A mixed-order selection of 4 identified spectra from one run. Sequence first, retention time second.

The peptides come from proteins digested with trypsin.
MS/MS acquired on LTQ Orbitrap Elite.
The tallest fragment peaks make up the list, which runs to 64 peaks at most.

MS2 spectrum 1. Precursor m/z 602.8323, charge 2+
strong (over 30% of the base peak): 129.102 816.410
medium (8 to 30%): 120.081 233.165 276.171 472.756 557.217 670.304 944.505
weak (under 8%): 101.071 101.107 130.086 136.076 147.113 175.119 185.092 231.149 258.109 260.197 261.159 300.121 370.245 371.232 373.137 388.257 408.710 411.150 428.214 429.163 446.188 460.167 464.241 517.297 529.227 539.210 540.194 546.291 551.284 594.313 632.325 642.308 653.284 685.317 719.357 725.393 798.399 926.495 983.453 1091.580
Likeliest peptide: LFKPSDEQLK (very strong, 99%)
Assigned peaks:
ion	m/z
imm Q	101.071
imm K	101.107
imm F	120.081
y1-H2O	129.102
y1-NH3	130.086
y1	147.113
PS internal	185.092
a2	233.165
EQ internal	258.109
y2	260.197
b2	261.159
FK internal	276.171
PSD internal	300.121
y3-H2O	370.245
y3-NH3	371.232
DEQ internal	373.137
y3	388.257
y7++	408.710
KPSD internal	428.214
PSDE internal	429.163
SDEQ internal	460.167
y8++	472.756
y4	517.297
y9++	546.291
PSDEQ internal	557.217
y5	632.325
PSDEQL internal	670.304
y6	719.357
y7-H2O	798.399
y7	816.410
y8-H2O	926.495
y8	944.505
y9	1091.580
Elution time: 27.5 minutes

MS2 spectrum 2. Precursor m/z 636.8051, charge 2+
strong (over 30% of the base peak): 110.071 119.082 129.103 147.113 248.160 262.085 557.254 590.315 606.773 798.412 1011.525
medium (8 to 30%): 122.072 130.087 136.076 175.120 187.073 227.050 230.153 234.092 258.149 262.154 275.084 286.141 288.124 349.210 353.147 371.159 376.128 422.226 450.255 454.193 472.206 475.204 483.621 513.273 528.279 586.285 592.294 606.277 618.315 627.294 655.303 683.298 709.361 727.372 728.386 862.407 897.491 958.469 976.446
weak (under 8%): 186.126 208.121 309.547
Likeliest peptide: TC(cam)NVAHPASSTK (very strong, 99%)
Assigned peaks:
ion	m/z
imm H	110.071
y1-H2O	129.103
y1-NH3	130.087
y1	147.113
y2-H2O	230.153
a2	234.092
y2	248.160
b2	262.085
b3	376.128
y4	422.226
b4	475.204
y11++	586.285
y6	590.315
a6	655.303
b6	683.298
y7-H2O	709.361
y7	727.372
y8	798.412
y9	897.491
y10	1011.525
Elution time: 17.3 minutes

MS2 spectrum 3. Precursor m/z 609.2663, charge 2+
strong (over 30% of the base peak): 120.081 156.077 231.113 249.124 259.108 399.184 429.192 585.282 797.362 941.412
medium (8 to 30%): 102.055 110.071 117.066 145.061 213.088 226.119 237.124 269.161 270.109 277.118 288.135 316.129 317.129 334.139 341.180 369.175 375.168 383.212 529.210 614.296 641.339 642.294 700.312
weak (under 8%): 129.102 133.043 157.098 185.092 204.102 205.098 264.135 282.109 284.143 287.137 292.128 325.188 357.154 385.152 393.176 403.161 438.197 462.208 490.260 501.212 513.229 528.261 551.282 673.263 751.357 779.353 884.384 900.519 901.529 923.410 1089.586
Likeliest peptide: EFGSPDGVC(cam)LH (very strong, 99%)
Assigned peaks:
ion	m/z
a1	102.055
imm H	110.071
GS-CO internal	117.066
imm F	120.081
GV-CO internal	129.102
imm C(cam)	133.043
GS internal	145.061
y1	156.077
GV internal	157.098
SP internal	185.092
FG internal	205.098
PD internal	213.088
a2	249.124
b2-H2O	259.108
y2	269.161
PDG internal	270.109
b2	277.118
FGS internal	292.128
b3-H2O	316.129
GVC(cam) internal	317.129
b3	334.139
PDGV internal	369.175
y7++	399.184
b4-H2O	403.161
y3	429.192
y9-H2O++	462.208
y4	528.261
PDGVC(cam) internal	529.210
y5	585.282
PDGVC(cam)L internal	642.294
y6	700.312
y7-H2O	779.353
y7	797.362
y9-H2O	923.410
y9	941.412
Elution time: 36.3 minutes

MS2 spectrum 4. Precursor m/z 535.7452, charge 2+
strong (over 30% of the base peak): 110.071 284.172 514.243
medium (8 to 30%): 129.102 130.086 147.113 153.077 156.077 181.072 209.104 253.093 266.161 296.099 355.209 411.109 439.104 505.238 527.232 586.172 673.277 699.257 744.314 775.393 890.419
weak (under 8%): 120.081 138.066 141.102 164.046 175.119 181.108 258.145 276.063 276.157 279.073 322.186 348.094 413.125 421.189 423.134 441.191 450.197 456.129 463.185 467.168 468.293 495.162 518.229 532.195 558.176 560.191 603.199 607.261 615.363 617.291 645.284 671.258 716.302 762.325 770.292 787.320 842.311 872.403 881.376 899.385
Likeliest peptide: (carb)-HDC(cam)FLAHK (strong, 90%)
Assigned peaks:
ion	m/z
imm H	110.071
imm F	120.081
y1-H2O	129.102
y1-NH3	130.086
y1	147.113
a1	153.077
b1	181.072
AH-CO internal	181.108
AH internal	209.104
y2-H2O	266.161
DC(cam) internal	276.063
y2	284.172
b2	296.099
LAH internal	322.186
y3	355.209
C(cam)FL internal	421.189
DC(cam)F internal	423.134
b3	456.129
y4	468.293
precursor-NH3++	527.232
b4	603.199
y5	615.363
y6	775.393
b6	787.320
y7-H2O	872.403
y7	890.419
Elution time: 23.9 minutes